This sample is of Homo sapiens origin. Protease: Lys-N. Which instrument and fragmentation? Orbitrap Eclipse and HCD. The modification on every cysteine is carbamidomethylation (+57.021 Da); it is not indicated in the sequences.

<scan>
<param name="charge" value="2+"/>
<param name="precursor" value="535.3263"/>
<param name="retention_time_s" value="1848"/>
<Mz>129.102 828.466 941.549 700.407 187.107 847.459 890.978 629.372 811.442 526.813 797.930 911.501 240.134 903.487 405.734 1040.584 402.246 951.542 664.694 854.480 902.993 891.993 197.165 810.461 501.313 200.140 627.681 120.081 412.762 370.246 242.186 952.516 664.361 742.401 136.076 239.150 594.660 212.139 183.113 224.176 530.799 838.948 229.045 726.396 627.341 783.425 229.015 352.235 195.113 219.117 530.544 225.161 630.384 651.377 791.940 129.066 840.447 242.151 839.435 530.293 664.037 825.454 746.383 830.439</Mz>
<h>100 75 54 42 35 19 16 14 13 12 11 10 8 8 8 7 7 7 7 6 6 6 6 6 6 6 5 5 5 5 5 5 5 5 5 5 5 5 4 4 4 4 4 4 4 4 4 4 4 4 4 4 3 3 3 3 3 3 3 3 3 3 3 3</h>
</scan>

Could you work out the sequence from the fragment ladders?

A precursor at m/z 535.3263 with charge 2+ means a neutral mass of 1068.638 Da.

Take water plus a proton (19.018) as the start and read the y series from the C-terminus:
y? 402.246: +383.228 = a gap, left open
y? 501.313: +99.067 = V
y? 629.372: +128.059 = Q
y? 700.407: +71.035 = A
y? 828.466: +128.059 = Q
y? 941.549: +113.083 = L/I
Step from the final y ion to the whole peptide (MH+): 128.10 = K

Reading the b ions from the N-terminus, with a proton (1.007) as the start:
b2 242.186: +241.179 = a mass that would fit K + L/I
b3 370.246: +128.060 = Q

That gives KLQAQV<gap 383.228>; these steps do not settle the rest. Leu and Ile weigh the same, so both are written L.

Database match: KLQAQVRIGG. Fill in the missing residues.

383.228 Da is RIGG, whose residues add up to 383.228.
The peptide's calculated mass is 1068.640 Da.

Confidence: 0.99
Peak identities: b2-H2O+ (224.176); b2-NH3+ (225.161); b2+ (242.186); b3-H2O+ (352.235); b3+ (370.246); y4+ (402.246); b7++ (412.762); y5+ (501.313); p-NH3++ (526.813); y6+ (629.372); b6-NH3+ (651.377); y7+ (700.407); y8-NH3+ (811.442); y8+ (828.466); y9+ (941.549)